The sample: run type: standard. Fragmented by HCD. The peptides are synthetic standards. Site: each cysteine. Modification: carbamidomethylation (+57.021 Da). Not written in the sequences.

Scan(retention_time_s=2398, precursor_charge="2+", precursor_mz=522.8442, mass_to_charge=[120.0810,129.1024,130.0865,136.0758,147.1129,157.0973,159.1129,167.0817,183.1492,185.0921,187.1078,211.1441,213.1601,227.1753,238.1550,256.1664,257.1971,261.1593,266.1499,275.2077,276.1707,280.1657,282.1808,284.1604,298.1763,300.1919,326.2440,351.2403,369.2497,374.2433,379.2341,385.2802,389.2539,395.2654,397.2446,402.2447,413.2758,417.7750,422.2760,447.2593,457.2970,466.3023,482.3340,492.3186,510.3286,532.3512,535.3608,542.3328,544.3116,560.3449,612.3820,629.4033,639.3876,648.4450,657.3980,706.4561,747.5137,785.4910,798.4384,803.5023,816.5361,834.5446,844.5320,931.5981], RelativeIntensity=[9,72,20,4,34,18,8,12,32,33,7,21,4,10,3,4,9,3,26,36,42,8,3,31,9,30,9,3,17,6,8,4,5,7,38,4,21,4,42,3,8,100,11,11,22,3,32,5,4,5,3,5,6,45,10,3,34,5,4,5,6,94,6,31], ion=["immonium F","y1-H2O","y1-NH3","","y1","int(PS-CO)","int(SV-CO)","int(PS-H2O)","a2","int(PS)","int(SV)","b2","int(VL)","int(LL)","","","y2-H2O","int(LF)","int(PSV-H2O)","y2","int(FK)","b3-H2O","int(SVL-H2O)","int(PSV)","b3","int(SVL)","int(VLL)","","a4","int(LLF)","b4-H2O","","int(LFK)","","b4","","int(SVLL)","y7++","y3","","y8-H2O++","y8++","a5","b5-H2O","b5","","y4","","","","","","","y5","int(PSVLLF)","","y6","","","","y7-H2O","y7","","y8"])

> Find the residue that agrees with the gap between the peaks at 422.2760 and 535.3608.
The interval measures 113.0848 and matches leucine or isoleucine (L/I), residue mass 113.0841.

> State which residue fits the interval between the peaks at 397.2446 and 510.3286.
The interval measures 113.0840 and matches leucine or isoleucine (L/I), residue mass 113.0841.

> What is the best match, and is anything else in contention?
LPSVLLFKK
Probability correct: 0.99

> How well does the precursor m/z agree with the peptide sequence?
Calculated m/z 522.8444 implies an error of -0.4 ppm.